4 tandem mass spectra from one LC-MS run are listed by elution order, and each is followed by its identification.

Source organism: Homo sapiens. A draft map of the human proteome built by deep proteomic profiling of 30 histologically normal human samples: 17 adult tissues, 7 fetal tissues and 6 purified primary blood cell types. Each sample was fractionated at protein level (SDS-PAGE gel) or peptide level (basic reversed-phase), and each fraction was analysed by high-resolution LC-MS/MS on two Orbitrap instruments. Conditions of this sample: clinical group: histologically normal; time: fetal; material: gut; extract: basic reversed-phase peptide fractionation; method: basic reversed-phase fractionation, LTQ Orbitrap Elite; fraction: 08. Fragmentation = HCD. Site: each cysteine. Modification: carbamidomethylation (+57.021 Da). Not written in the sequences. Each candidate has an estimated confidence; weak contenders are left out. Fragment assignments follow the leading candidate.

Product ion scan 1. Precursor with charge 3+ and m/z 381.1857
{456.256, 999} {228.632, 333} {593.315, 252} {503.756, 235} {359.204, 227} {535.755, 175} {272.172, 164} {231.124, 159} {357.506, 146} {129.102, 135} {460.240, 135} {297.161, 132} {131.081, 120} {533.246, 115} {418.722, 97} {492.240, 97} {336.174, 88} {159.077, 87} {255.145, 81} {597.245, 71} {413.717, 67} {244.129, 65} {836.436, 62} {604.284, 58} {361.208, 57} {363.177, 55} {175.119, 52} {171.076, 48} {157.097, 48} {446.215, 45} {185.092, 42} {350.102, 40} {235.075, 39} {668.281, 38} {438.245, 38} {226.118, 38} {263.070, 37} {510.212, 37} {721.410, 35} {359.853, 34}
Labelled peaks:
mz,ion
175.119,y1
272.172,y2
359.204,y3
456.256,y4
228.632,y4²⁺
593.315,y5
297.161,y5²⁺
721.410,y6
361.208,y6²⁺
836.436,y7
418.722,y7²⁺
492.240,y8²⁺
535.755,y9²⁺
357.506,y9³⁺
159.077,b2
255.145,y2-NH3
438.245,y4-H2O
460.240,y8-CH4SO²⁺
503.756,y9-CH4SO²⁺
668.281,b6-H2O
131.081,a2
359.853,prec-CH4SO³⁺
157.097,int(PS-CO)
185.092,int(PS)
235.075,int(SM[Oxidation])
244.129,int(DK)
263.070,int(M[Oxidation]D)
350.102,int(SM[Oxidation]D)
Candidate: ASM[Oxidation]DKHPSPR [very strong]
Explained intensity: 81%
Species: Homo sapiens
Measured neutral mass: 1140.535 Da

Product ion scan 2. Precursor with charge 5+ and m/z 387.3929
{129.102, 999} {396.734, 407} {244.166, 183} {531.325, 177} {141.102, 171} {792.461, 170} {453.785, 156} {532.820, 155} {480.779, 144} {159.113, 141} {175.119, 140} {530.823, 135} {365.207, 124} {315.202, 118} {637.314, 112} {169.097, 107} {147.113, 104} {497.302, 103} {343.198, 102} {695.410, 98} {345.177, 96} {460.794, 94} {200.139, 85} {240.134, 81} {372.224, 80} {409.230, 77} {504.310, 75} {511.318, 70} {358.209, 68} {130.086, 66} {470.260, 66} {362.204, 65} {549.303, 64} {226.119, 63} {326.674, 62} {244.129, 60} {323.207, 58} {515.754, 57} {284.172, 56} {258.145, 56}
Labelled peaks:
mz,ion
147.113,y1
284.172,y2
515.754,y8²⁺
637.314,y10²⁺
258.145,b2
345.177,b3
129.102,y1-H2O
130.086,y1-NH3
326.674,y5-NH3²⁺
240.134,b2-H2O
Candidate: KESESVDKVM[Oxidation]DQKEHK [strong]
Explained intensity: 32%
Species: Homo sapiens
Measured neutral mass: 1931.928 Da

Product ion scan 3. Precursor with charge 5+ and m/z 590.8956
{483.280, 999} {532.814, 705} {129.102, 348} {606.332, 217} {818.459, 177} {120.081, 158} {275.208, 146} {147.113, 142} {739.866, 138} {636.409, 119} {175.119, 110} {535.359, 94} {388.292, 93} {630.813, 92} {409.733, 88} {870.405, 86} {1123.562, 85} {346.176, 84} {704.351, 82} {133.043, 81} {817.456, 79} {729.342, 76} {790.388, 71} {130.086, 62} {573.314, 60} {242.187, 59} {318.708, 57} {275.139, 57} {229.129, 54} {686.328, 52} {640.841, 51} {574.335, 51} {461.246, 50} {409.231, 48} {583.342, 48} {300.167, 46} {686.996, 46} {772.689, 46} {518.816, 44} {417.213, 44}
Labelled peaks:
mz,ion
147.113,y1
275.208,y2
388.292,y3
535.359,y4
636.409,y5
318.708,y5²⁺
1123.562,y9
630.813,y10²⁺
704.351,y11²⁺
739.866,y12²⁺
790.388,y13²⁺
870.405,y14²⁺
483.280,b8²⁺
532.814,b9²⁺
606.332,b10²⁺
686.328,b17³⁺
729.342,b18³⁺
129.102,y1-H2O
130.086,y1-NH3
242.187,int(LK)
120.081,imm. F
133.043,imm. C(cam)
Candidate: RLVRPEVDVM[Oxidation]CTAFHDNEETFLKK [very strong]
Explained intensity: 77%
Species: Homo sapiens
Measured neutral mass: 2949.442 Da

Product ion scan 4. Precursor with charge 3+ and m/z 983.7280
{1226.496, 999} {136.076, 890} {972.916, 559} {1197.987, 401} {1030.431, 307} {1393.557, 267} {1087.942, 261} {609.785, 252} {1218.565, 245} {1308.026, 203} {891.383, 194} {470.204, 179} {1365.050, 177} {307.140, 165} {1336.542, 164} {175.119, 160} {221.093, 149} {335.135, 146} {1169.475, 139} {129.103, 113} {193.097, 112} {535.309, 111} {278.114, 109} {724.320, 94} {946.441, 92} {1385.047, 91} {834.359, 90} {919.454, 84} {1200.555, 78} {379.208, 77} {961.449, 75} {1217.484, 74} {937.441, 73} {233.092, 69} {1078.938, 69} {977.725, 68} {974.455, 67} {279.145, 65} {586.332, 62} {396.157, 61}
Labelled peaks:
mz,ion
175.119,y1
379.208,y3
535.309,y4
1218.565,y11
609.785,y11²⁺
724.320,y13²⁺
834.359,y15²⁺
891.383,y16²⁺
972.916,y17²⁺
1030.431,y18²⁺
1087.942,y19²⁺
1169.475,y20²⁺
1197.987,y21²⁺
1226.496,y22²⁺
1308.026,y23²⁺
1336.542,y24²⁺
1365.050,y25²⁺
1393.557,y26²⁺
221.093,b2
278.114,b3
335.135,b4
1200.555,y11-H2O
1078.938,y19-H2O²⁺
1217.484,y22-H2O²⁺
1385.047,y26-NH3²⁺
193.097,a2
307.140,a4
977.725,prec-H2O³⁺
136.076,imm. Y
Candidate: YGGGYGGYDDYNGYNDGYGFGSDRFGR [very strong]
Explained intensity: 88%
Species: Homo sapiens
Measured neutral mass: 2948.162 Da